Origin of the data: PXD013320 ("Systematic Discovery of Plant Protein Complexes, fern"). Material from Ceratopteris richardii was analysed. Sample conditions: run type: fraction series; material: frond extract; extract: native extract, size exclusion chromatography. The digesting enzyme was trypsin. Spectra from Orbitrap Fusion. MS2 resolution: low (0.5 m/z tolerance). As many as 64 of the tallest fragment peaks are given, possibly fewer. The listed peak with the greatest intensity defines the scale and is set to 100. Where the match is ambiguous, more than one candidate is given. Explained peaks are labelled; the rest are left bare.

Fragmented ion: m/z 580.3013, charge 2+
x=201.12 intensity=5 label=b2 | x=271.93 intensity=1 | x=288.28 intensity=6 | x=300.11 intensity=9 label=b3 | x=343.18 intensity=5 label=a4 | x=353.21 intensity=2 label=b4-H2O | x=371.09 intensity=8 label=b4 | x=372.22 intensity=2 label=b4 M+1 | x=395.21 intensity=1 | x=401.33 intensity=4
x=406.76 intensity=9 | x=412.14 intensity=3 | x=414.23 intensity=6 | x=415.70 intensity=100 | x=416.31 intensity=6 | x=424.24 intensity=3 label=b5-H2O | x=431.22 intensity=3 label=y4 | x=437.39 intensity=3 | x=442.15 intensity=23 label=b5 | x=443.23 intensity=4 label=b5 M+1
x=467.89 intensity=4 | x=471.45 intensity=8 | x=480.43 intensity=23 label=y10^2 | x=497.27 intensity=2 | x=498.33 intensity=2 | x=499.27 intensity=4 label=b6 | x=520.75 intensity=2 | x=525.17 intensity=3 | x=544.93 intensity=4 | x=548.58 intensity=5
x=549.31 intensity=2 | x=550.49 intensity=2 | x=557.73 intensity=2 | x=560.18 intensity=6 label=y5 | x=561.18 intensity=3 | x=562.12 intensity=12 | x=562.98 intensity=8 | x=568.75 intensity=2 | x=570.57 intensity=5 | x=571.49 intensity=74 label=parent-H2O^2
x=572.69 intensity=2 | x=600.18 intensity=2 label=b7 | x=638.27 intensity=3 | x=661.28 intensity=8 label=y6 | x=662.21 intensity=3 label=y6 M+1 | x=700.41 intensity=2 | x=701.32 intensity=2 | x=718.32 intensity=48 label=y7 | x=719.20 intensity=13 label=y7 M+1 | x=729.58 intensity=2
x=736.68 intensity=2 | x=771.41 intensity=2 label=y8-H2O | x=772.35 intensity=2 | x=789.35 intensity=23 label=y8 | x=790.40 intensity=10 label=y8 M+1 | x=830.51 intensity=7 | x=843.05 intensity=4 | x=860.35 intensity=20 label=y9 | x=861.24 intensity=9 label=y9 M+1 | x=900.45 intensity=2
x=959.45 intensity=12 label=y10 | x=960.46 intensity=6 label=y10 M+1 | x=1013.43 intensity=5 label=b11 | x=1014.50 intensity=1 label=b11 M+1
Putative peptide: AEVAAGTENGLK, 99%
Modified residues: none
Elemental formula: C48H82N14O19
Backbone bonds with an ion: 8 of 11
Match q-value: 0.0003
Protein match: adenylate kinase (KP509_13G038800, A0A8T2TKA4)
Taxon: Ceratopteris richardii
Precursor neutral mass: 1158.588 Da
Stretches of unproven order: A1-E2, N9-L11